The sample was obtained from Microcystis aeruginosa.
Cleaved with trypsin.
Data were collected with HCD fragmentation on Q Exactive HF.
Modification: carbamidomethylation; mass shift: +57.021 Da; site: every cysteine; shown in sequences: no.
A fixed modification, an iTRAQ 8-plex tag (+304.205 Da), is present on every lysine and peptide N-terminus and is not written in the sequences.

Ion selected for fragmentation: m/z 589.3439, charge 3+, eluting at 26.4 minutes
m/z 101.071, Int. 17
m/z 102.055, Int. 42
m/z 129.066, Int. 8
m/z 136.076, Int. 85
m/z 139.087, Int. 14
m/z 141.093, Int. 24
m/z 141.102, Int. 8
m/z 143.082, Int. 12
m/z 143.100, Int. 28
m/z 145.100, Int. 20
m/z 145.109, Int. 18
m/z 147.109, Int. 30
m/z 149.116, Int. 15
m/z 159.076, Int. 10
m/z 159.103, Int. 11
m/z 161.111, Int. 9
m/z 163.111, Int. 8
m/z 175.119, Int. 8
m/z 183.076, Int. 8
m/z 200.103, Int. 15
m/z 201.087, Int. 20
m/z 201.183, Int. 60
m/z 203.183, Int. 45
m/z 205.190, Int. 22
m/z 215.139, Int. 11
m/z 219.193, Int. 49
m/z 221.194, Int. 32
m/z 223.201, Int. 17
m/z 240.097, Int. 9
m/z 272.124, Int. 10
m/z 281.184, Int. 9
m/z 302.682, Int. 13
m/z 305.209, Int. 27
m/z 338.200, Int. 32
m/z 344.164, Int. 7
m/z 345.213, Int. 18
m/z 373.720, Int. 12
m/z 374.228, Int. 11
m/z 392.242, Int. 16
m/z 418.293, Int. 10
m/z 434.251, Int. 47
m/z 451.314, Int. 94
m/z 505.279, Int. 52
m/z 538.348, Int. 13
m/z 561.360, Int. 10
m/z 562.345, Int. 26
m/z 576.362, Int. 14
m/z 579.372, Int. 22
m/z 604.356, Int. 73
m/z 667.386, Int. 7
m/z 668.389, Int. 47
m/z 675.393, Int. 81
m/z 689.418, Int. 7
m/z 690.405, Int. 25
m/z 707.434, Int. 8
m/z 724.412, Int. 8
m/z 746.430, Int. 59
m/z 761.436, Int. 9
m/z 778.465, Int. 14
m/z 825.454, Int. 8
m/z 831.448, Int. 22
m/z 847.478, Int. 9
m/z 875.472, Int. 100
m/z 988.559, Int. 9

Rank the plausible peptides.
1) EAVAAEIAQQK: firm

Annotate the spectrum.
451.31	y1
579.37	y2
707.43	y3
778.47	y4
434.25	b1
604.36	b3
675.39	b4
746.43	b5
875.47	b6
988.56	b7
561.36	y2-H2O
562.35	y2-NH3
689.42	y3-H2O
690.41	y3-NH3
761.44	y4-NH3
576.36	a3
847.48	a6
272.12	int(AAE)
101.07	immonium Q
102.06	immonium E
305.21	tag ion

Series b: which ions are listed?
b1, b3, b4, b5, b6 and b7.